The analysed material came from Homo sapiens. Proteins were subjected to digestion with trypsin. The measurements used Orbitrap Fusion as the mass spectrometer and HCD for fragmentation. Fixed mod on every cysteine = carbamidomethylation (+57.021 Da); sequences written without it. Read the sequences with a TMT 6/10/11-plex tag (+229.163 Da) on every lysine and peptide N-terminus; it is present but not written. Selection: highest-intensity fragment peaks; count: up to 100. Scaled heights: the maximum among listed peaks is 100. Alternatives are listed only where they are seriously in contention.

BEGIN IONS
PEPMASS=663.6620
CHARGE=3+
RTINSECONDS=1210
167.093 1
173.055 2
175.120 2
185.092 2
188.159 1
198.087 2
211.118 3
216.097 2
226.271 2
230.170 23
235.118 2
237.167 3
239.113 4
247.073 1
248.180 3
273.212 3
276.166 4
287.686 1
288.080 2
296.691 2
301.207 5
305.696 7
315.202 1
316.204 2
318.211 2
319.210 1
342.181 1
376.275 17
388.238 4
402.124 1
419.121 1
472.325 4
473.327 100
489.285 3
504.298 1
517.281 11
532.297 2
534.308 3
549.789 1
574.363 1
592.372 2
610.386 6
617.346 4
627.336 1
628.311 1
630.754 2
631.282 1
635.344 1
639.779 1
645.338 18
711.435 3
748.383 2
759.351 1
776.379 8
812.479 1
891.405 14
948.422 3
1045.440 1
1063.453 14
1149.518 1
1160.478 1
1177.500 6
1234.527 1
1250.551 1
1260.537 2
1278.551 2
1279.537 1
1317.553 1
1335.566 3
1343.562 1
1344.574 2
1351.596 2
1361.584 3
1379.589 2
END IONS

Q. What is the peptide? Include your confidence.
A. ASEQMDGDNTTHPK 99%

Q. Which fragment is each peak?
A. y2 = 473.327, cleaved tag = 230.170, b4 = 645.338, y1 = 376.275, b6 = 891.405, b8 = 1063.453, b3 = 517.281, b5 = 776.379, y3^2+ = 305.696, b9 = 1177.500, y3 = 610.386, b1 = 301.207, a4 = 617.346, b2 = 388.238, internal TH = 239.113, y2^2+ = 237.167, a3 = 489.285, b7 = 948.422, b11-H2O = 1361.584, y4 = 711.435, a1 = 273.212, internal TH-CO = 211.118, a5 = 748.383, b10 = 1278.551, internal HP = 235.118, b11 = 1379.589, internal NT = 216.097, y3-H2O = 592.372, internal DGD = 288.080, b10-H2O = 1260.537, internal NT-H2O = 198.087, internal DG = 173.055, a11 = 1351.596, a10 = 1250.551, internal MD = 247.073, internal MDGD = 419.121, b4-NH3 = 628.311, y5 = 812.479, y8^2+ = 549.789, b9-NH3 = 1160.478, internal DGDN = 402.124, b5-NH3 = 759.351, b8-H2O = 1045.440

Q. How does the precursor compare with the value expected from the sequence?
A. Calc. m/z 663.6631, error -1.7 ppm.

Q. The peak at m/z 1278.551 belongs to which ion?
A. Ion b10 is the peak at m/z 1278.551: the first 10 residues (ASEQMDGDNT), charge 1+.